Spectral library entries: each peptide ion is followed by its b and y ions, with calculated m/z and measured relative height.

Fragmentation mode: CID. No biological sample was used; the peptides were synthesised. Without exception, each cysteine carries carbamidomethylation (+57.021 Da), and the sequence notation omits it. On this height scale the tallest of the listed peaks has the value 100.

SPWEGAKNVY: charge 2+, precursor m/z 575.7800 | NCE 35
182.081 25 y(1)
185.092 3 b(2)
281.150 6 y(2)
326.177 1 y(6)^2
371.171 17 b(3)
390.698 1 y(7)^2
395.193 4 y(3)
435.709 9 b(8)^2
483.738 49 y(8)^2
485.243 100 b(9)^2
500.214 36 b(4)
523.287 14 y(4)
532.264 16 y(9)^2
557.235 11 b(5)
594.325 6 y(5)
628.273 24 b(6)
651.346 54 y(6)
756.367 22 b(7)
780.389 20 y(7)
870.410 20 b(8)
966.468 14 y(8)
969.479 76 b(9)

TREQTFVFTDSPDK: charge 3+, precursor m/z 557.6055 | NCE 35
180.100 2 y(3)^2
194.103 1 b(3)^2
258.132 3 b(4)^2
258.156 3 b(2)
262.140 8 y(2)
281.129 1 y(5)^2
308.656 2 b(5)^2
331.653 6 y(6)^2
359.193 17 y(3)
382.190 39 b(6)^2
387.199 2 b(3)
405.187 83 y(7)^2
431.725 73 b(7)^2
446.225 30 y(4)
454.722 23 y(8)^2
505.259 66 b(8)^2
515.257 8 b(4)
528.256 18 y(9)^2
555.783 1 b(9)^2
561.251 1 y(5)
578.780 1 y(10)^2
613.296 20 b(10)^2
616.305 17 b(5)
656.812 11 b(11)^2
662.299 53 y(6)
705.338 7 b(12)^2
707.330 3 y(12)^2
762.852 6 b(13)^2
763.373 36 b(6)
809.368 100 y(7)
862.442 50 b(7)
908.436 27 y(8)
1009.510 3 b(8)
1055.504 1 y(9)

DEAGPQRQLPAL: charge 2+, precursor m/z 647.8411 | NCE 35
203.139 2 y(2)
245.077 5 b(2)
300.192 20 y(3)
316.114 6 b(3)
349.221 4 y(6)^2
373.135 3 b(4)
413.251 7 y(7)^2
413.276 7 y(4)
470.188 4 b(5)
490.288 6 y(9)^2
498.249 20 b(9)^2
525.806 25 y(10)^2
541.334 7 y(5)
546.775 13 b(10)^2
582.294 100 b(11)^2
590.328 37 y(11)^2
598.247 4 b(6)
697.436 3 y(6)
754.348 3 b(7)
825.494 2 y(7)
882.406 4 b(8)
922.547 2 y(8)
979.568 9 y(9)
995.490 52 b(9)
1050.605 5 y(10)
1092.543 2 b(10)
1163.580 2 b(11)
1179.648 1 y(11)

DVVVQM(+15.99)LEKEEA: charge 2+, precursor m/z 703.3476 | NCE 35
215.103 1 b(2)
219.098 1 y(2)
314.171 3 b(3)
348.140 1 y(3)
413.239 3 b(4)
433.202 1 y(7)^2
476.235 5 y(4)
497.232 1 y(8)^2
529.781 10 b(9)^2
541.298 1 b(5)
546.766 1 y(9)^2
594.302 55 b(10)^2
596.300 8 y(10)^2
605.278 2 y(5)
645.834 24 y(11)^2
658.824 100 b(11)^2
688.333 3 b(6)
718.362 1 y(6)
801.417 4 b(7)
865.397 2 y(7)
930.460 17 b(8)
993.456 2 y(8)
1058.555 12 b(9)
1092.524 1 y(9)
1187.598 16 b(10)
1191.593 1 y(10)
1316.640 1 b(11)

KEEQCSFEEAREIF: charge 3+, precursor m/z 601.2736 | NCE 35
194.097 1 b(3)^2
258.127 1 b(4)^2
258.145 1 b(2)
279.170 1 y(2)
282.661 1 y(4)^2
318.179 1 y(5)^2
338.142 1 b(5)^2
381.658 1 b(6)^2
382.701 1 y(6)^2
387.187 1 b(3)
408.213 1 y(3)
447.222 1 y(7)^2
455.192 1 b(7)^2
515.246 1 b(4)
519.714 7 b(8)^2
520.756 1 y(8)^2
564.272 1 y(9)^2
564.314 1 y(4)
584.235 4 b(9)^2
619.753 1 b(10)^2
635.351 2 y(5)
644.287 1 y(10)^2
675.277 1 b(5)
697.804 1 b(11)^2
708.317 1 y(11)^2
762.309 17 b(6)
762.325 17 b(12)^2
764.394 2 y(6)
772.838 1 y(12)^2
818.867 100 b(13)^2
837.359 1 y(13)^2
893.436 1 y(7)
909.377 1 b(7)
1038.420 1 b(8)
1040.505 1 y(8)

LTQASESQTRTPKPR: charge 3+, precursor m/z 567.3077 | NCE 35
175.119 1 y(1)
200.637 1 y(3)^2
215.139 11 b(2)
249.163 1 y(4)^2
272.172 1 y(2)
343.198 3 b(3)
377.738 1 y(6)^2
400.267 1 y(3)
414.235 7 b(4)
428.262 3 y(7)^2
497.319 4 y(4)
501.267 2 b(5)
535.807 17 y(9)^2
551.778 5 b(10)^2
598.367 2 y(5)
600.328 13 y(10)^2
602.302 1 b(11)^2
630.309 2 b(6)
643.844 61 y(11)^2
679.363 96 y(12)^2
714.876 2 b(13)^2
717.341 2 b(7)
743.392 100 y(13)^2
754.468 3 y(6)
793.916 49 y(14)^2
845.400 1 b(8)
855.516 1 y(7)
946.448 1 b(9)
983.574 1 y(8)
1102.549 1 b(10)
1199.649 1 y(10)
1203.596 1 b(11)

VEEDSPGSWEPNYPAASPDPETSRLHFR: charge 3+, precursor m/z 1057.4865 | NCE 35
322.187 1 y(2)
358.161 1 b(3)
364.719 1 y(5)^2
408.235 1 y(6)^2
458.759 3 y(7)^2
459.246 3 y(3)
473.188 1 b(4)
523.281 1 y(8)^2
560.220 4 b(5)
571.807 39 y(9)^2
572.330 25 y(4)
629.320 2 y(10)^2
657.273 1 b(6)
677.847 16 y(11)^2
714.294 1 b(7)
721.363 22 y(12)^2
728.431 1 y(5)
756.881 5 y(13)^2
792.400 3 y(14)^2
801.326 2 b(8)
815.464 1 y(6)
840.926 62 y(15)^2
916.511 1 y(7)
922.458 8 y(16)^2
979.479 3 y(17)^2
987.405 7 b(9)
1028.006 98 y(18)^2
1045.554 5 y(8)
1092.527 31 y(19)^2
1116.448 12 b(10)
1142.607 17 y(9)
1185.567 24 y(20)^2
1213.501 1 b(11)
1229.083 4 y(21)^2
1257.594 12 y(22)^2
1257.633 12 y(10)
1306.120 100 y(23)^2
1327.544 1 b(12)
1349.636 20 y(24)^2
1354.686 1 y(11)
1356.607 1 b(25)^2
1407.149 10 y(25)^2
1425.136 2 b(26)^2
1441.718 1 y(12)
1471.671 11 y(26)^2
1490.607 10 b(13)
1498.670 2 b(27)^2
1512.755 1 y(13)
1536.192 1 y(27)^2
1583.792 1 y(14)
1587.660 1 b(14)
1658.697 1 b(15)
1680.845 1 y(15)
1729.734 3 b(16)
1816.766 2 b(17)
1843.909 1 y(16)
1913.819 1 b(18)
1957.952 1 y(17)

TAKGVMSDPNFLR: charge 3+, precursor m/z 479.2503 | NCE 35
151.097 1 b(3)^2
173.092 3 b(2)
175.119 1 y(1)
218.139 1 y(3)^2
229.142 1 b(5)^2
275.161 1 y(4)^2
288.203 3 y(2)
294.662 3 b(6)^2
301.187 1 b(3)
323.687 100 y(5)^2
338.178 3 b(7)^2
358.208 1 b(4)
381.201 7 y(6)^2
395.692 34 b(8)^2
424.717 6 y(7)^2
435.271 7 y(3)
444.218 2 b(9)^2
457.277 5 b(5)
490.237 3 y(8)^2
501.240 3 b(10)^2
549.314 6 y(4)
568.282 1 y(10)^2
574.774 3 b(11)^2
588.317 8 b(6)
631.316 2 b(12)^2
632.329 3 y(11)^2
646.367 35 y(5)
667.848 1 y(12)^2
675.349 5 b(7)
761.394 3 y(6)
790.376 31 b(8)
848.426 3 y(7)
887.429 1 b(9)
979.467 1 y(8)
1001.472 1 b(10)

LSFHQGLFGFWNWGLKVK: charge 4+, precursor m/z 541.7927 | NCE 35
163.125 1 y(4)^3
182.132 1 y(5)^3
201.123 7 b(2)
243.129 1 b(4)^2
244.159 1 y(6)^3
244.184 1 y(4)^2
246.181 1 y(2)
272.694 1 y(5)^2
282.173 1 y(7)^3
307.158 1 b(5)^2
335.669 1 b(6)^2
344.199 1 y(8)^3
348.192 1 b(3)
365.734 1 y(6)^2
374.276 2 y(3)
392.211 11 b(7)^2
393.222 5 y(9)^3
412.229 3 y(10)^3
422.756 3 y(7)^2
465.745 11 b(8)^2
485.251 7 b(4)
487.360 2 y(4)
494.256 4 b(9)^2
498.947 5 y(12)^3
515.795 8 y(8)^2
517.954 2 y(13)^3
544.382 1 y(5)
560.640 4 y(14)^3
567.790 1 b(10)^2
589.329 16 y(9)^2
606.326 12 y(15)^3
613.309 1 b(5)
617.840 33 y(10)^2
640.330 1 b(16)^3
660.830 1 b(11)^2
670.331 8 b(6)
673.353 3 b(17)^3
684.360 100 y(17)^3
691.374 80 y(11)^2
717.851 5 b(12)^2
730.461 4 y(6)
747.916 3 y(12)^2
776.427 9 y(13)^2
783.415 12 b(7)
810.891 1 b(13)^2
839.402 2 b(14)^2
840.456 9 y(14)^2
844.504 3 y(7)
895.944 1 b(15)^2
908.986 1 y(15)^2
930.483 2 b(8)
959.991 1 b(16)^2
982.520 1 y(16)^2
987.505 2 b(9)
1009.525 1 b(17)^2
1030.583 1 y(8)
1134.573 1 b(10)
1177.652 1 y(9)
1234.673 1 y(10)
1320.652 1 b(11)
1434.695 1 b(12)

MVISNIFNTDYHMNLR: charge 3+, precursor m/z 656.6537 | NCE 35
231.116 6 b(2)
267.147 1 y(4)^2
288.203 1 y(2)
335.676 1 y(5)^2
344.200 3 b(3)
402.246 1 y(3)
417.208 2 y(6)^2
431.232 1 b(4)
474.721 1 y(7)^2
525.245 6 y(8)^2
533.286 2 y(4)
545.275 1 b(5)
582.267 5 y(9)^2
670.345 1 y(5)
712.343 7 y(11)^2
769.364 11 y(12)^2
783.858 1 b(13)^2
805.428 1 b(7)
812.880 37 y(13)^2
833.409 2 y(6)
840.879 1 b(14)^2
869.422 100 y(14)^2
897.421 1 b(15)^2
918.957 9 y(15)^2
919.471 9 b(8)
948.436 1 y(7)
1020.518 1 b(9)
1049.483 1 y(8)
1135.545 1 b(10)
1163.526 1 y(9)
1298.609 1 b(11)
1310.595 1 y(10)